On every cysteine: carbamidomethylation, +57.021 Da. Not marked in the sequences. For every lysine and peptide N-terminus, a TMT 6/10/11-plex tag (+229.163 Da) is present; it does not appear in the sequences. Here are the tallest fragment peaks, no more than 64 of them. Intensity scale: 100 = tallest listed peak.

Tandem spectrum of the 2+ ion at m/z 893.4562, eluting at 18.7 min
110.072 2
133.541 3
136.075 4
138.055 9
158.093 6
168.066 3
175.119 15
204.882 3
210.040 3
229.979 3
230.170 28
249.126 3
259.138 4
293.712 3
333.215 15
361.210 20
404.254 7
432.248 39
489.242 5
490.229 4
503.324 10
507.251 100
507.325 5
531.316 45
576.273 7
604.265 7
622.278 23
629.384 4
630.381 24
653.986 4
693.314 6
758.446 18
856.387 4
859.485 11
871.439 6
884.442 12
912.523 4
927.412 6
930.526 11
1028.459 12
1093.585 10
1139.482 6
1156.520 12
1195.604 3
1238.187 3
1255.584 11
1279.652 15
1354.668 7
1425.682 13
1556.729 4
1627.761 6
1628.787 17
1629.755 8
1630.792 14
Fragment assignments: 136.075 immonium Y; 158.093 y1-NH3; 175.119 y1; 230.170 intact tag; 259.138 y2-NH3; 333.215 a1; 361.210 b1; 404.254 a2; 432.248 b2; 489.242 y5-H2O; 490.229 y5-NH3; 503.324 a3; 507.251 y5; 531.316 b3; 604.265 y6-H2O; 622.278 y6; 630.381 b4; 693.314 y7; 758.446 b5; 856.387 y8; 859.485 b6; 884.442 p-H2O^2; 912.523 b7-H2O; 927.412 y9; 930.526 b7; 1028.459 y10; 1093.585 b8; 1139.482 y11-NH3; 1156.520 y11; 1255.584 y12; 1279.652 b10; 1354.668 y13; 1425.682 y14
Rank 1: MAVVQTAYAN(deam)GSSTR - high
Theoretical neutral mass: 1784.8930 Da
Mass error: +2.7 ppm
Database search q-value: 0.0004
Order not fixed by the main ion series: G11-T14

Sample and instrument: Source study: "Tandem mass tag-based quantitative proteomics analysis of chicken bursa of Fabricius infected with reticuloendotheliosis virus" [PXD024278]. The sample derives from Gallus gallus. Sample details: strain: specific-pathogen-free chicken; material: bursa of Fabricius; fraction: 5. The proteins were cleaved with trypsin. Acquired on Q Exactive Plus with HCD.